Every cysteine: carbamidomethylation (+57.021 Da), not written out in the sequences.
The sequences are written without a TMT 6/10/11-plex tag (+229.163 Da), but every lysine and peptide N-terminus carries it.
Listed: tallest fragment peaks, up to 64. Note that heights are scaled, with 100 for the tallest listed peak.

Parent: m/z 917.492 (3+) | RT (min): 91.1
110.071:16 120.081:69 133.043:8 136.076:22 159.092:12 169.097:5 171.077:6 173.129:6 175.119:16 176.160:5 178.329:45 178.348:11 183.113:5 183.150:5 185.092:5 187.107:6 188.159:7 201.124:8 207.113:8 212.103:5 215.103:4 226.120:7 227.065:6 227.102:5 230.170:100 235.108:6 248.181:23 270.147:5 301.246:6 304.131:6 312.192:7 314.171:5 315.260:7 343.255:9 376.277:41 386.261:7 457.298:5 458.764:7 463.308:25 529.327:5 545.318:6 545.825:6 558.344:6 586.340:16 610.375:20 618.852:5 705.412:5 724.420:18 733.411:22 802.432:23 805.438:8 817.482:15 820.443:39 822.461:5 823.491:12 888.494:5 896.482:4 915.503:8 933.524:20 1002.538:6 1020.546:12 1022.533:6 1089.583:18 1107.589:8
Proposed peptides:
* INEFSISSFCTVVDVVNFSK: confident
Modifications: only the fixed ones
Chemical formula: C119[13C]8H198N26[15N]2O37S
Intensity explained: 62%
Backbone bonds with an ion: 12 of 19
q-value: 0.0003
Source protein: Fibromodulin (FMOD, Q06828)
Protein positions: 325-344
Measured neutral mass: 2749.454 Da
Order taken from the database: F9-V15
What each peak is:
230.170,intact tag
120.081,imm(F)
376.277,y1
820.443,b5
463.308,y2
802.432,b5-H2O
733.411,b4
610.375,y3
933.524,b6
724.420,y4
1089.583,b8-H2O
586.340,b3
823.491,y5
343.255,b1
1107.589,b8
133.043,imm(C(cam))
201.124,internal SI
207.113,internal FS-CO
315.260,a1
235.108,internal FS
173.129,internal SI-CO
187.107,internal VD-CO
1002.538,b7-H2O
558.344,a3
457.298,b2
705.412,a4
314.171,internal VVD
183.113,internal SI-H2O
215.103,internal VD

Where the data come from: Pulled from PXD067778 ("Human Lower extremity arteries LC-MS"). The biological source of the sample is Homo sapiens. Proteins were digested with trypsin. The peptide ions were fragmented by HCD; the mass spectrometer was TripleTOF 5600.